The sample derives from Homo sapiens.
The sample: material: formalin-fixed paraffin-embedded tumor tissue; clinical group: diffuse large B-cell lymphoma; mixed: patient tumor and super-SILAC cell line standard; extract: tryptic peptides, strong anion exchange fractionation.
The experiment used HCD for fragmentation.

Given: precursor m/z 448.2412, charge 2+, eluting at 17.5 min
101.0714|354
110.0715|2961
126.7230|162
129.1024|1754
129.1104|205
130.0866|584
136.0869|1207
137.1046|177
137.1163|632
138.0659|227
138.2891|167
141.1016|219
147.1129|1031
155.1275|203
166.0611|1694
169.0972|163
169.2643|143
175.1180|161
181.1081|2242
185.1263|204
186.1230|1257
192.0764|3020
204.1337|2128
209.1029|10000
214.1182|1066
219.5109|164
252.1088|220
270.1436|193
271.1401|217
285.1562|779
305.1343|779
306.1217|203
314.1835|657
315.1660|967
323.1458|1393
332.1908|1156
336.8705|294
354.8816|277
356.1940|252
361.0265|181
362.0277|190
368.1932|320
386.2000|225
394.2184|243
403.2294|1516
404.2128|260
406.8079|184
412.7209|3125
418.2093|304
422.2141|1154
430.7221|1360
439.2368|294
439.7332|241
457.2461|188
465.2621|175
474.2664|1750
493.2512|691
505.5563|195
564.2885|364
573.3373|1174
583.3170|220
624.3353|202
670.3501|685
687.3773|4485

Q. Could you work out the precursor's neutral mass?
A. That works out to 894.468 Da: (m/z − 1.00728) × 2.

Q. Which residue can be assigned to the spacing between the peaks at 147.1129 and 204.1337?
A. The two peaks differ by 57.0208; this matches glycine (G), residue mass 57.0215.

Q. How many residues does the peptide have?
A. 9 residues long.

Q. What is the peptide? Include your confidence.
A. {"AHNVAAQGK": "99%"}

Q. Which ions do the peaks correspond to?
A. 147.1129 y1; 204.1337 y2; 332.1908 y3; 403.2294 y4; 474.2664 y5; 573.3373 y6; 687.3773 y7; 412.7209 y8 2+; 209.1029 b2; 323.1458 b3; 422.2141 b4; 493.2512 b5; 564.2885 b6; 129.1024 y1-H2O; 130.0866 y1-NH3; 186.1230 y2-H2O; 314.1835 y3-H2O; 315.1660 y3-NH3; 386.2000 y4-NH3; 670.3501 y7-NH3; 404.2128 y8-NH3 2+; 305.1343 b3-H2O; 306.1217 b3-NH3; 181.1081 a2; 394.2184 a4; 439.2368 p-H2O 2+; 214.1182 internal-NV; 252.1088 internal-HN; 271.1401 internal-AAQ; 285.1562 internal-NVA; 356.1940 internal-NVAA; 101.0714 immonium Q; 110.0715 immonium H

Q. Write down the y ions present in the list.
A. y1, y2, y3, y4, y5, y6, y7 and y8.

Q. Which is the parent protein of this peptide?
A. Rab GDP dissociation inhibitor alpha (GDI1, P31150), residues 340 to 348; it is shared, with other genes numbering 1.

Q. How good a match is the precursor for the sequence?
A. The expected m/z is 448.2409, making the error +0.8 ppm.

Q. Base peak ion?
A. m/z 209.1029 represents b2, namely the first 2 residues (AH), charge 1+.